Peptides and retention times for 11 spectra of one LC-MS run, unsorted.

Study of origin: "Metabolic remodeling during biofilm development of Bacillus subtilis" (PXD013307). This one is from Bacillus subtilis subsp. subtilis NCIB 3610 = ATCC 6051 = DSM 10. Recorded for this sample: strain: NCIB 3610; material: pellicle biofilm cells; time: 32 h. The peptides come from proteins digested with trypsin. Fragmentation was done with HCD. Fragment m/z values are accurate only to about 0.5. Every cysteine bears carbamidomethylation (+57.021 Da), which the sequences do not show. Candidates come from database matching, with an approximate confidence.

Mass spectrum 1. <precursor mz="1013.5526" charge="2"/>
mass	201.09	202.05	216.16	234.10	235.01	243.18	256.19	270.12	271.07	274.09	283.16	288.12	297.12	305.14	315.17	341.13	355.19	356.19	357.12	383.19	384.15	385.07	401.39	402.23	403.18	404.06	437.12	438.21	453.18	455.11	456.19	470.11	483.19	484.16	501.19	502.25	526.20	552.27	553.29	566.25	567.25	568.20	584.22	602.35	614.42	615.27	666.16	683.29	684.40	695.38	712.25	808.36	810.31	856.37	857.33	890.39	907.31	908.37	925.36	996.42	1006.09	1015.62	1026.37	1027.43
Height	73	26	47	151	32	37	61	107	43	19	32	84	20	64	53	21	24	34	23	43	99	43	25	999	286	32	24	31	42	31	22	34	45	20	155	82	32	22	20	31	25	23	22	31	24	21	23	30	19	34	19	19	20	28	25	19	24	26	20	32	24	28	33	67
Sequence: SLSINSVNGQGLNQIVPASK (almost certain, 99%)
Labelled peaks:
m/z 201.09: b2
m/z 216.16: y2-H2O
m/z 234.10: y2
m/z 270.12: b3-H2O
m/z 288.12: b3
m/z 305.14: y3
m/z 383.19: b4-H2O
m/z 384.15: y4-H2O or b4-NH3
m/z 402.23: y4
m/z 403.18: y4 13C
m/z 501.19: y5
m/z 584.22: b6-H2O
m/z 602.35: b6
m/z 614.42: y6
m/z 683.29: b7-H2O
m/z 856.37: y8
Retention time: 44.0 min

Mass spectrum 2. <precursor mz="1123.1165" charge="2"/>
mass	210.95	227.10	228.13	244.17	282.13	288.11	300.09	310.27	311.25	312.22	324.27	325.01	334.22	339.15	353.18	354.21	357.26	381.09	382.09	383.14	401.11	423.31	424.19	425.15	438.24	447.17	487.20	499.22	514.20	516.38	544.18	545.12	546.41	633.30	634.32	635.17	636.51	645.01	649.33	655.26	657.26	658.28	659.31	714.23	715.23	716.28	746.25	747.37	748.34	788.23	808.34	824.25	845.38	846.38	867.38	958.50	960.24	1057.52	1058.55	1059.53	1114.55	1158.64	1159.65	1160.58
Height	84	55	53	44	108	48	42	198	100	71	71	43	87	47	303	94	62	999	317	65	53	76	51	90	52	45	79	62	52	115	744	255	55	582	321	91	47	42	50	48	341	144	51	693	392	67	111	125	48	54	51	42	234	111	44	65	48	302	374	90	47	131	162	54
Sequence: (-17.03)-QAVVYLGMIETPDVLPLLYK (almost certain, 99%)
Labelled peaks:
m/z 282.13: b3
m/z 310.27: y2
m/z 353.18: a4
m/z 381.09: b4
m/z 382.09: b4 13C
m/z 423.31: y3
m/z 544.18: b5
m/z 545.12: b5 13C
m/z 633.30: y5
m/z 634.32: y5 13C
m/z 657.26: b6
m/z 658.28: b6 13C
m/z 714.23: b7
m/z 715.23: b7 13C
m/z 746.25: y6
m/z 845.38: b8 or y7
m/z 958.50: b9
m/z 1057.52: y9
m/z 1158.64: y10
Retention time: 78.1 min

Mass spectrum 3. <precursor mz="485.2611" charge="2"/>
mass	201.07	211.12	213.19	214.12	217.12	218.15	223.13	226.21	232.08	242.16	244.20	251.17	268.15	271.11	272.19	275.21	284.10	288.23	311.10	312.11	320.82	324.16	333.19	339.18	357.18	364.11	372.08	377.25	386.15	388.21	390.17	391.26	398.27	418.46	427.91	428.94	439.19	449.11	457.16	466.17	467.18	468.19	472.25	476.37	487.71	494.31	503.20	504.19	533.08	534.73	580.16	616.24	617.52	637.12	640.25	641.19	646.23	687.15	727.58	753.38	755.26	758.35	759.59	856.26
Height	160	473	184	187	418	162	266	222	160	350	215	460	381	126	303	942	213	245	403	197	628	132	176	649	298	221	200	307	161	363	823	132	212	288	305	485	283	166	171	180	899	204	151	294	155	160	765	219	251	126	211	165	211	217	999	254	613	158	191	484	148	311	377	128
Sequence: DTIHIGWK (almost certain, 99%)
Labelled peaks:
m/z 217.12: b2
m/z 320.82: y5^2
m/z 333.19: y2
m/z 377.25: y6^2
m/z 390.17: y3
m/z 391.26: y3 13C
m/z 427.91: y7^2
m/z 439.19: a4
m/z 449.11: b4-H2O
m/z 467.18: b4
m/z 468.19: b4 13C
m/z 476.37: parent-H2O^2
m/z 503.20: y4
m/z 504.19: y4 13C
m/z 640.25: y5
m/z 641.19: y5 13C
m/z 753.38: y6
Retention time: 34.0 min

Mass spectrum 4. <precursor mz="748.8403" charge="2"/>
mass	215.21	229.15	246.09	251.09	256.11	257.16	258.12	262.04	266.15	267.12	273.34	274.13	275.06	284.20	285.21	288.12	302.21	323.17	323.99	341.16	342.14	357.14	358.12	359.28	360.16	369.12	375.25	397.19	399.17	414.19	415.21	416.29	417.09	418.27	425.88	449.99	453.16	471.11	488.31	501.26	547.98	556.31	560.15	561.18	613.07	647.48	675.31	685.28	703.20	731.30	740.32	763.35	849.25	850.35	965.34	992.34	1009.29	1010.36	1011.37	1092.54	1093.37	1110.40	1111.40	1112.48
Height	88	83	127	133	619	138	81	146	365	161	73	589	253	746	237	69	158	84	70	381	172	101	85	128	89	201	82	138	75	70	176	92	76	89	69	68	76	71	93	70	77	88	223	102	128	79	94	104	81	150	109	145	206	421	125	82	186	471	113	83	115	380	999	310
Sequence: ADSITCSSDYLHK (almost certain, 99%)
Labelled peaks:
m/z 246.09: a3
m/z 256.11: b3-H2O
m/z 266.15: y2-H2O
m/z 274.13: b3
m/z 284.20: y2
m/z 369.12: b4-H2O
m/z 397.19: y3
m/z 471.11: b5-NH3
m/z 488.31: b5
m/z 560.15: y4
m/z 561.18: y4 13C
m/z 675.31: y5
m/z 849.25: y7
m/z 992.34: y8-NH3
m/z 1009.29: y8
m/z 1093.37: y9-NH3
m/z 1110.40: y9
Retention time: 26.1 min

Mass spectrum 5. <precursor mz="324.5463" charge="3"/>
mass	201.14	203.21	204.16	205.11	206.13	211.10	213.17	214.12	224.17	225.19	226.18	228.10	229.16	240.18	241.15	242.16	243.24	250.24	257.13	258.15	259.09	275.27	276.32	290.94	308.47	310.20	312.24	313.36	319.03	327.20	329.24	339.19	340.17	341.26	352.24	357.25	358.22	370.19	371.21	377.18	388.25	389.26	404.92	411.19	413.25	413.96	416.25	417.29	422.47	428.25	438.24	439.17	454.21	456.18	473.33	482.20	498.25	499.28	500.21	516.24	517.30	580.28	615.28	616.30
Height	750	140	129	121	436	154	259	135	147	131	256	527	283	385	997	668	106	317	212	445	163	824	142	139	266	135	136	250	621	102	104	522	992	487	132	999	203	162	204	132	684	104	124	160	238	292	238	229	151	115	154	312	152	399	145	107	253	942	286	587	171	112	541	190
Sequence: KEVVQLKK (almost certain, 99%)
Labelled peaks:
m/z 258.15: b2
m/z 275.27: y2
m/z 357.25: b3
m/z 358.22: b3 13C
m/z 388.25: y3
m/z 389.26: y3 13C
m/z 413.25: b7^2 or y7-H2O^2
m/z 422.47: y7^2
m/z 456.18: b4
m/z 516.24: y4
m/z 517.30: y4 13C
m/z 615.28: y5
m/z 616.30: y5 13C
Retention time: 17.4 min

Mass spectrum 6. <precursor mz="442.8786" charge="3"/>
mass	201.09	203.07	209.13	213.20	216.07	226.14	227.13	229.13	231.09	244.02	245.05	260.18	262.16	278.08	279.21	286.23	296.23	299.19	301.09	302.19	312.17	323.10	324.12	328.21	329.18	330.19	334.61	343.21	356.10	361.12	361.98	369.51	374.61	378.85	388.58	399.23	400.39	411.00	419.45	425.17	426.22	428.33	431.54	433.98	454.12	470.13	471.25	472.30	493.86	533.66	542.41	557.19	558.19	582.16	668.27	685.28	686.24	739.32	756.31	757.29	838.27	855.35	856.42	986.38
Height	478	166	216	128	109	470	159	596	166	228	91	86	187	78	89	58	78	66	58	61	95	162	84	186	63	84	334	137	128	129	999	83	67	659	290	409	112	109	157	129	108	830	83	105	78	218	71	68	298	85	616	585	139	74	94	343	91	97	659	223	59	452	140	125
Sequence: ENPMVAQSAHSR (almost certain, 99%)
Labelled peaks:
m/z 216.07: a2
m/z 229.13: y6^3
m/z 244.02: b2
m/z 262.16: y2
m/z 279.21: y5^2
m/z 323.10: b3-H2O
m/z 343.21: y6^2
m/z 361.98: y10^3
m/z 378.85: y7^2
m/z 399.23: y3
m/z 400.39: y3 13C
m/z 428.33: y8^2
m/z 454.12: b4-H2O
m/z 470.13: y4
m/z 471.25: y4 13C
m/z 493.86: y9^2
m/z 542.41: y10^2
m/z 557.19: y5
m/z 558.19: y5 13C
m/z 668.27: y6-NH3
m/z 685.28: y6
m/z 686.24: y6 13C
m/z 739.32: y7-NH3
m/z 756.31: y7
m/z 757.29: y7 13C
m/z 838.27: y8-NH3
m/z 855.35: y8
m/z 856.42: y8 13C
m/z 986.38: y9
Retention time: 18.1 min

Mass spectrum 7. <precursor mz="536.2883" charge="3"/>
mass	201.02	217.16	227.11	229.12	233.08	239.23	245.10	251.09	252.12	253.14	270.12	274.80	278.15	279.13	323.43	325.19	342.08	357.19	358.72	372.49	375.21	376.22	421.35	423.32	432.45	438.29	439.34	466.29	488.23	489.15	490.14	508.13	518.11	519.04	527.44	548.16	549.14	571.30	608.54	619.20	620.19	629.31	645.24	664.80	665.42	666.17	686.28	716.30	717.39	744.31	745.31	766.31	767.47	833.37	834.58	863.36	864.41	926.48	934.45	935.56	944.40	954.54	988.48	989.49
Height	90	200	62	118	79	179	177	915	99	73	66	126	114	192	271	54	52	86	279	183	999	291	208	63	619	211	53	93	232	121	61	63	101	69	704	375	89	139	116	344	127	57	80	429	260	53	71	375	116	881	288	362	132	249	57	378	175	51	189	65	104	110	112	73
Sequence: DYLRPVPFMLPMK (almost certain, 99%)
Labelled peaks:
m/z 251.09: a2
m/z 274.80: b4^2
m/z 278.15: y2
m/z 279.13: b2
m/z 357.19: y3-H2O
m/z 372.49: b6^2
m/z 375.21: y3
m/z 376.22: y3 13C
m/z 421.35: b7^2
m/z 432.45: y7^2
m/z 488.23: y4
m/z 548.16: b4
m/z 549.14: b4 13C
m/z 608.54: y10^2
m/z 619.20: y5
m/z 620.19: y5 13C
m/z 645.24: b5
m/z 664.80: y11^2
m/z 665.42: b11^2
m/z 744.31: b6
m/z 745.31: b6 13C
m/z 766.31: y6
m/z 767.47: y6 13C
m/z 863.36: y7
m/z 864.41: y7 13C
m/z 988.48: b8
m/z 989.49: b8 13C
Retention time: 54.5 min

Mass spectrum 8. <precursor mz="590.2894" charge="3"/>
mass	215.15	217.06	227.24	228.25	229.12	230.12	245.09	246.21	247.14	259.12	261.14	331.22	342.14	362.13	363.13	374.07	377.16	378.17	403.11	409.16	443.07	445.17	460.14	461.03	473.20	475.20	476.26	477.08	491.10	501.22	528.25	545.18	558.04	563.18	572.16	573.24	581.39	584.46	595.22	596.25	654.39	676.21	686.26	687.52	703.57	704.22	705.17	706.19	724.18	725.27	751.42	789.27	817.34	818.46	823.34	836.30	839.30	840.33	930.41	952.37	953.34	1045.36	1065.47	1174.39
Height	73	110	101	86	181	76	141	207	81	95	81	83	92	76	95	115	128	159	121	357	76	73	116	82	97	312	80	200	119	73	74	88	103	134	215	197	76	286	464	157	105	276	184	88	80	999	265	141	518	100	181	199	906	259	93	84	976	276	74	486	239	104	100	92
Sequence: RMDGMLLLDEWYAR (almost certain, 99%)
Labelled peaks:
m/z 246.21: y2
m/z 403.11: b3
m/z 409.16: y3
m/z 443.07: b4-NH3
m/z 460.14: b4
m/z 563.18: a5
m/z 584.46: parent-H2O^3
m/z 595.22: y4
m/z 596.25: y4 13C
m/z 686.26: b6-H2O
m/z 704.22: b6
m/z 705.17: b6 13C
m/z 724.18: y5
m/z 725.27: y5 13C
m/z 817.34: b7
m/z 818.46: b7 13C
m/z 839.30: y6
m/z 840.33: y6 13C
m/z 930.41: b8
m/z 952.37: y7
m/z 953.34: y7 13C
m/z 1045.36: b9
m/z 1065.47: y8
m/z 1174.39: b10
Retention time: 55.1 min

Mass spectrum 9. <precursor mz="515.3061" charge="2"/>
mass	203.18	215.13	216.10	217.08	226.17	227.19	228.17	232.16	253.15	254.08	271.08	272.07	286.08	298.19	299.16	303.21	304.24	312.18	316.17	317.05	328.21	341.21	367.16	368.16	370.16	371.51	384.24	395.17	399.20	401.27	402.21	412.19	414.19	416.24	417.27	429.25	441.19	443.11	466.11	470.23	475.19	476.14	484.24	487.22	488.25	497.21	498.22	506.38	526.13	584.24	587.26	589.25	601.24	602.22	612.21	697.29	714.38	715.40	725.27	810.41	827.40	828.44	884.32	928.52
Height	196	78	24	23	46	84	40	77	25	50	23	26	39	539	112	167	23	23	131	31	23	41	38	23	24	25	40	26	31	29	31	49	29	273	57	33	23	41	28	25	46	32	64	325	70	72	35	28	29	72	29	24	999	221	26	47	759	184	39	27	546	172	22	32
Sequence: TTLLNALAGR (almost certain, 99%)
Labelled peaks:
m/z 203.18: b2
m/z 215.13: y2-NH3
m/z 232.16: y2
m/z 298.19: b3-H2O
m/z 303.21: y3
m/z 316.17: b3
m/z 399.20: y4-NH3
m/z 401.27: a4
m/z 416.24: y4
m/z 417.27: y4 13C
m/z 429.25: b4
m/z 470.23: y5-NH3
m/z 487.22: y5
m/z 488.25: y5 13C
m/z 601.24: y6
m/z 602.22: y6 13C
m/z 714.38: y7
m/z 715.40: y7 13C
m/z 827.40: y8
m/z 828.44: y8 13C
m/z 928.52: y9
Retention time: 43.3 min

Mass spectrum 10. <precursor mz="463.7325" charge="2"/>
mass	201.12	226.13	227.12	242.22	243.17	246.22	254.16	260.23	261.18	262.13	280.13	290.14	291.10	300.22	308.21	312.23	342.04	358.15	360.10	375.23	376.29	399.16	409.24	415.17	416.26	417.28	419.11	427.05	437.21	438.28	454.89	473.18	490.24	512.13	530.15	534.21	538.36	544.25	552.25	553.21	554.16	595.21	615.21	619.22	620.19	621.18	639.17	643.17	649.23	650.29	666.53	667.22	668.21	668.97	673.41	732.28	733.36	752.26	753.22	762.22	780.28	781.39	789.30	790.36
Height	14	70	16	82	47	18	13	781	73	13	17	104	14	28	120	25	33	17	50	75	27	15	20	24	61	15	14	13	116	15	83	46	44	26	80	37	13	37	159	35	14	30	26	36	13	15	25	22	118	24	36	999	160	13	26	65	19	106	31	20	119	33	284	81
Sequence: HGLEDDIK (almost certain, 99%)
Labelled peaks:
m/z 242.22: y2-H2O
m/z 260.23: y2
m/z 290.14: b3-H2O
m/z 308.21: b3
m/z 375.23: y3
m/z 376.29: y3 13C
m/z 409.24: a4
m/z 437.21: b4
m/z 438.28: b4 13C
m/z 454.89: parent-H2O^2
m/z 473.18: y4-NH3
m/z 490.24: y4
m/z 534.21: b5-H2O
m/z 552.25: b5
m/z 553.21: b5 13C
m/z 619.22: y5
m/z 620.19: y5 13C
m/z 649.23: b6-H2O
m/z 650.29: b6-H2O 13C
m/z 667.22: b6
m/z 668.21: b6 13C
m/z 732.28: y6
m/z 733.36: y6 13C
m/z 780.28: b7
m/z 781.39: b7 13C
m/z 789.30: y7
m/z 790.36: y7 13C
Retention time: 21.5 min

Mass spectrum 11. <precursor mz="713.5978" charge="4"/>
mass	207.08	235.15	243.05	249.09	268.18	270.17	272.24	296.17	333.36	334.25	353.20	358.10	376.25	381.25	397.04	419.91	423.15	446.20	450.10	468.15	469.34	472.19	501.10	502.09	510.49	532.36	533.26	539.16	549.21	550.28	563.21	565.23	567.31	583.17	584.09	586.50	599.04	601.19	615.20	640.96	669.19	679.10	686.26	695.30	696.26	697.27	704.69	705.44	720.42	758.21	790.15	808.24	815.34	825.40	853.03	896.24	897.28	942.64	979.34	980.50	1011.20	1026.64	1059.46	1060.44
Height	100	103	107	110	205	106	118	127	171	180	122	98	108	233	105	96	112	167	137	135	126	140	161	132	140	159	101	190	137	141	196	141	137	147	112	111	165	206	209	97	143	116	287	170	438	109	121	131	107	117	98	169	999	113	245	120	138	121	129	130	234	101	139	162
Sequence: (-17.03)-QAIITAIHHMEENPSHYAFDLQFR (almost certain, 99%)
Labelled peaks:
m/z 268.18: a3
m/z 296.17: b3
m/z 450.10: y3
m/z 510.49: b5
m/z 550.28: b10^2
m/z 563.21: y4
m/z 815.34: y20^3
m/z 825.40: y6
m/z 942.64: y15^2
m/z 1011.20: y16^2
m/z 1059.46: y8
Retention time: 57.3 min